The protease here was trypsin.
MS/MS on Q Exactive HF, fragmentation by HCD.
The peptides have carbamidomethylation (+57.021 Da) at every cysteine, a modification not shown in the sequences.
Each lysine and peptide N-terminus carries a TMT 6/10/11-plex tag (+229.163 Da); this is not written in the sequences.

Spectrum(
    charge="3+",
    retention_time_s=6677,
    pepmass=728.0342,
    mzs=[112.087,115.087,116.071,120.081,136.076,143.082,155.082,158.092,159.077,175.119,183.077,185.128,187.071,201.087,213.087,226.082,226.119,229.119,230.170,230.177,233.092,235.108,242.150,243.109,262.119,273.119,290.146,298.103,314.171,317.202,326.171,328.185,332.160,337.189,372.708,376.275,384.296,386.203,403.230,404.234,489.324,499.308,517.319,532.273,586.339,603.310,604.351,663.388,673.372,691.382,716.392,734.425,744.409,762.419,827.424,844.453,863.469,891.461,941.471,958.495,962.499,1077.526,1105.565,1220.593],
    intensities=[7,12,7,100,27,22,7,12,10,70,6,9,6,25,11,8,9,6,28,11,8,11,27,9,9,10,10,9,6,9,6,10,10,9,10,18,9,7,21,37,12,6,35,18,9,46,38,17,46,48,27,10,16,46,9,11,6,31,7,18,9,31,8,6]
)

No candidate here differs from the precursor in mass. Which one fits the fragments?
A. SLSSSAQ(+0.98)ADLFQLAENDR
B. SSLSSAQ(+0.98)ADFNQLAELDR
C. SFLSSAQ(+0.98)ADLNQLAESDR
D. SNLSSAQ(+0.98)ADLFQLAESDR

The answer is B.

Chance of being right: 99%
Peaks accounted for: 112.087: R-NH3 immonium, 120.081: F immonium, 158.092: y1-NH3, 159.077: int(SA), 175.119: y1, 185.128: int(LA), 187.071: int(AD), 201.087: int(AQ(+0.98)), 229.119: int(LD), 230.170: intact tag, 242.150: int(QL), 243.109: int(NQ), 262.119: int(FN), 273.119: y2-NH3, 290.146: y2, 314.171: int(LAE), 317.202: b1, 386.203: y3-NH3, 403.230: y3, 404.234: b2, 489.324: a3, 499.308: b3-H2O, 517.319: b3, 532.273: y4, 586.339: b4-H2O, 603.310: y5, 604.351: b4, 663.388: a5, 673.372: b5-H2O, 691.382: b5, 716.392: y6, 734.425: a6, 744.409: b6-H2O, 762.419: b6, 827.424: y7-NH3, 844.453: y7, 863.469: a7, 891.461: b7, 941.471: y8-NH3, 958.495: y8, 962.499: b8, 1077.526: b9, 1105.565: y9, 1220.593: y10